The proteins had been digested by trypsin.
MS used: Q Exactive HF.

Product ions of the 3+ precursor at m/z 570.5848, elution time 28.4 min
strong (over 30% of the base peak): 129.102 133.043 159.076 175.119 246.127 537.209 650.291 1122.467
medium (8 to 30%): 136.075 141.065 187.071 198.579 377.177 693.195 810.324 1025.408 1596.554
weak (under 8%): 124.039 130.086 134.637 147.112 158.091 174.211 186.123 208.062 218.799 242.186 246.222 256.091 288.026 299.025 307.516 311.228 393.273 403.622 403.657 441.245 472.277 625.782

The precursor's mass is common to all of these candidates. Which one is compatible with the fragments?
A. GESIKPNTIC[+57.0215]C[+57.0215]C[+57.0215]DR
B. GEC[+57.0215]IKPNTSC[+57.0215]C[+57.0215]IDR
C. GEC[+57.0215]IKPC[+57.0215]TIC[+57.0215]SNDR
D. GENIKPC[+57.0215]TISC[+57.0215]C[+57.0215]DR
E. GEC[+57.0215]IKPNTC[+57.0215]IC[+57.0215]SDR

E fits best.

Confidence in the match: 0.99
Annotated peaks:
* 133.043 = imm C(cam)
* 158.091 = y1-NH3
* 159.076 = a2
* 175.119 = y1
* 187.071 = b2
* 242.186 = IK internal
* 377.177 = y3
* 441.245 = KPNT internal
* 537.209 = y4
* 625.782 = y10++
* 650.291 = y5
* 810.324 = y6
* 1025.408 = y8
* 1122.467 = y9